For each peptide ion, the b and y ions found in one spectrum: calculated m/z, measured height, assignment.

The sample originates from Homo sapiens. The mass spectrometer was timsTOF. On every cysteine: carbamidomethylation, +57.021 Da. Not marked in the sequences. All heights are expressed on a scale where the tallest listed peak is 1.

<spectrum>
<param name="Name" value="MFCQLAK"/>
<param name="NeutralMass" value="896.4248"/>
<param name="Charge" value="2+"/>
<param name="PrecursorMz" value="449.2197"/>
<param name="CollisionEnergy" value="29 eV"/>
<peakList>
  <Peak mass="331.234" i="0.969" assignment="y3"/>
  <Peak mass="439.147" i="0.056" assignment="b3"/>
  <Peak mass="459.293" i="0.549" assignment="y4"/>
  <Peak mass="619.323" i="0.766" assignment="y5"/>
  <Peak mass="680.289" i="0.506" assignment="b5"/>
  <Peak mass="766.392" i="1.000" assignment="y6"/>
</peakList>
</spectrum>

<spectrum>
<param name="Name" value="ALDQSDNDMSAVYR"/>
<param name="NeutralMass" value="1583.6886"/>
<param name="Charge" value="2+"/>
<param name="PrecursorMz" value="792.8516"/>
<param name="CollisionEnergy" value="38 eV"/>
<peakList>
  <Peak mass="300.155" i="0.869" assignment="b3"/>
  <Peak mass="437.251" i="0.786" assignment="y3"/>
  <Peak mass="515.246" i="0.250" assignment="b5"/>
  <Peak mass="595.320" i="0.643" assignment="y5"/>
  <Peak mass="630.273" i="0.595" assignment="b6"/>
  <Peak mass="726.360" i="1.000" assignment="y6"/>
  <Peak mass="841.387" i="0.940" assignment="y7"/>
</peakList>
</spectrum>

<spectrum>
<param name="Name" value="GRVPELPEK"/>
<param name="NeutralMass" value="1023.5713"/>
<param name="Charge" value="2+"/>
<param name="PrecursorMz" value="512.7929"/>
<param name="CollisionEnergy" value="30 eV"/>
<peakList>
  <Peak mass="276.155" i="0.281" assignment="y2"/>
  <Peak mass="313.198" i="0.424" assignment="b3"/>
  <Peak mass="373.208" i="0.597" assignment="y3"/>
  <Peak mass="410.251" i="0.353" assignment="b4"/>
  <Peak mass="486.292" i="0.294" assignment="y4"/>
  <Peak mass="539.294" i="1.000" assignment="b5"/>
  <Peak mass="652.378" i="0.866" assignment="b6"/>
  <Peak mass="712.388" i="0.219" assignment="y6"/>
  <Peak mass="878.473" i="0.088" assignment="b8"/>
</peakList>
</spectrum>

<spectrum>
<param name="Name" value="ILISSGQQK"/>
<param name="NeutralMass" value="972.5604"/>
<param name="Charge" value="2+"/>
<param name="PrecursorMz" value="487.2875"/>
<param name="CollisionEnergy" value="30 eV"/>
<peakList>
  <Peak mass="227.175" i="0.671" assignment="b2"/>
  <Peak mass="403.230" i="0.271" assignment="y3"/>
  <Peak mass="514.324" i="0.414" assignment="b5"/>
  <Peak mass="634.315" i="0.350" assignment="y6"/>
  <Peak mass="747.400" i="1.000" assignment="y7"/>
  <Peak mass="860.484" i="0.550" assignment="y8"/>
</peakList>
</spectrum>

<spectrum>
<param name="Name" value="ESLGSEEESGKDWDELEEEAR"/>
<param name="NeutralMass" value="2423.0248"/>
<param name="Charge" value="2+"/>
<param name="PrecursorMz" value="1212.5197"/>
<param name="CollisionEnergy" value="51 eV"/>
<peakList>
  <Peak mass="732.305" i="0.726" assignment="b7"/>
  <Peak mass="746.368" i="0.784" assignment="y6"/>
  <Peak mass="861.347" i="0.529" assignment="b8"/>
  <Peak mass="990.437" i="1.000" assignment="y8"/>
  <Peak mass="1133.496" i="0.392" assignment="b11"/>
  <Peak mass="1291.544" i="1.000" assignment="y10"/>
</peakList>
</spectrum>

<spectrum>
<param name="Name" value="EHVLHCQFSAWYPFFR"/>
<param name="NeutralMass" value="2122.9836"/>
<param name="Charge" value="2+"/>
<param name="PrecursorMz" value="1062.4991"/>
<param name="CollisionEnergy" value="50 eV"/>
<peakList>
  <Peak mass="267.109" i="0.453" assignment="b2"/>
  <Peak mass="479.261" i="0.432" assignment="b4"/>
  <Peak mass="566.309" i="1.000" assignment="y4"/>
  <Peak mass="616.320" i="0.412" assignment="b5"/>
  <Peak mass="729.372" i="0.061" assignment="y5"/>
  <Peak mass="904.409" i="0.277" assignment="b7"/>
  <Peak mass="986.488" i="0.344" assignment="y7"/>
  <Peak mass="1395.626" i="0.406" assignment="b11"/>
</peakList>
</spectrum>

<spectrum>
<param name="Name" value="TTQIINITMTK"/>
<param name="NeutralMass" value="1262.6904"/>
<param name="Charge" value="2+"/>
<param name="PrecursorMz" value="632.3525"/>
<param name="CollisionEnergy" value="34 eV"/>
<peakList>
  <Peak mass="331.161" i="0.517" assignment="b3"/>
  <Peak mass="379.201" i="0.311" assignment="y3"/>
  <Peak mass="444.245" i="0.333" assignment="b4"/>
  <Peak mass="480.249" i="0.355" assignment="y4"/>
  <Peak mass="557.329" i="0.395" assignment="b5"/>
  <Peak mass="593.333" i="0.139" assignment="y5"/>
  <Peak mass="671.372" i="0.261" assignment="b6"/>
  <Peak mass="707.376" i="0.350" assignment="y6"/>
  <Peak mass="784.456" i="0.050" assignment="b7"/>
  <Peak mass="820.460" i="1.000" assignment="y7"/>
  <Peak mass="933.544" i="0.556" assignment="y8"/>
  <Peak mass="1016.544" i="0.261" assignment="b9"/>
  <Peak mass="1061.602" i="0.283" assignment="y9"/>
  <Peak mass="1162.650" i="0.122" assignment="y10"/>
</peakList>
</spectrum>

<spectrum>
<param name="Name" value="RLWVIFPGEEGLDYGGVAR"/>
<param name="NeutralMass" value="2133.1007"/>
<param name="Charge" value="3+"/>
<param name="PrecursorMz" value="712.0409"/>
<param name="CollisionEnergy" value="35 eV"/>
<peakList>
  <Peak mass="622.331" i="1.000" assignment="y6"/>
  <Peak mass="668.424" i="0.918" assignment="b5"/>
  <Peak mass="737.358" i="0.616" assignment="y7"/>
  <Peak mass="815.493" i="0.932" assignment="b6"/>
  <Peak mass="1036.506" i="0.123" assignment="y10"/>
  <Peak mass="1098.609" i="0.904" assignment="b9"/>
  <Peak mass="1165.548" i="0.260" assignment="y11"/>
</peakList>
</spectrum>

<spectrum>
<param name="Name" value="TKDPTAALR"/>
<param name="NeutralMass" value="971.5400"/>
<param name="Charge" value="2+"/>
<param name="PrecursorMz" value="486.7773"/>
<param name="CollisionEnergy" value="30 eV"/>
<peakList>
  <Peak mass="345.177" i="0.101" assignment="b3"/>
  <Peak mass="359.240" i="0.149" assignment="y3"/>
  <Peak mass="430.277" i="0.181" assignment="y4"/>
  <Peak mass="442.230" i="0.189" assignment="b4"/>
  <Peak mass="531.325" i="0.129" assignment="y5"/>
  <Peak mass="543.277" i="0.052" assignment="b5"/>
  <Peak mass="628.378" i="1.000" assignment="y6"/>
  <Peak mass="685.352" i="0.135" assignment="b7"/>
  <Peak mass="743.405" i="0.268" assignment="y7"/>
  <Peak mass="871.500" i="0.129" assignment="y8"/>
</peakList>
</spectrum>

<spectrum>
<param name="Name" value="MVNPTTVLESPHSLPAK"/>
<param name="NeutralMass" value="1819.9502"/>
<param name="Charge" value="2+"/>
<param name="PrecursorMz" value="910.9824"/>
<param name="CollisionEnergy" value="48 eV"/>
<peakList>
  <Peak mass="315.203" i="0.685" assignment="y3"/>
  <Peak mass="345.159" i="0.796" assignment="b3"/>
  <Peak mass="428.287" i="0.333" assignment="y4"/>
  <Peak mass="543.260" i="0.519" assignment="b5"/>
  <Peak mass="644.307" i="0.259" assignment="b6"/>
  <Peak mass="652.378" i="0.741" assignment="y6"/>
  <Peak mass="743.376" i="0.787" assignment="b7"/>
  <Peak mass="749.430" i="0.231" assignment="y7"/>
  <Peak mass="836.462" i="0.389" assignment="y8"/>
  <Peak mass="965.505" i="1.000" assignment="y9"/>
  <Peak mass="1078.589" i="0.352" assignment="y10"/>
  <Peak mass="1177.658" i="0.583" assignment="y11"/>
  <Peak mass="1278.705" i="0.250" assignment="y12"/>
  <Peak mass="1306.646" i="0.259" assignment="b12"/>
  <Peak mass="1379.753" i="0.250" assignment="y13"/>
  <Peak mass="1476.806" i="0.556" assignment="y14"/>
</peakList>
</spectrum>

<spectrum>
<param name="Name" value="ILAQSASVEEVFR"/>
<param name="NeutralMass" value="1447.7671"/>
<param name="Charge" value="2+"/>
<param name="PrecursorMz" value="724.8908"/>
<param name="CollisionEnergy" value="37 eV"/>
<peakList>
  <Peak mass="227.175" i="0.449" assignment="b2"/>
  <Peak mass="298.213" i="0.375" assignment="b3"/>
  <Peak mass="421.256" i="0.454" assignment="y3"/>
  <Peak mass="426.271" i="0.478" assignment="b4"/>
  <Peak mass="513.303" i="0.185" assignment="b5"/>
  <Peak mass="550.298" i="0.249" assignment="y4"/>
  <Peak mass="671.372" i="0.502" assignment="b7"/>
  <Peak mass="679.341" i="1.000" assignment="y5"/>
  <Peak mass="778.409" i="0.649" assignment="y6"/>
  <Peak mass="865.441" i="0.361" assignment="y7"/>
  <Peak mass="936.479" i="0.537" assignment="y8"/>
  <Peak mass="1023.511" i="0.878" assignment="y9"/>
  <Peak mass="1151.569" i="0.141" assignment="y10"/>
  <Peak mass="1222.606" i="0.419" assignment="y11"/>
  <Peak mass="1335.690" i="0.273" assignment="y12"/>
</peakList>
</spectrum>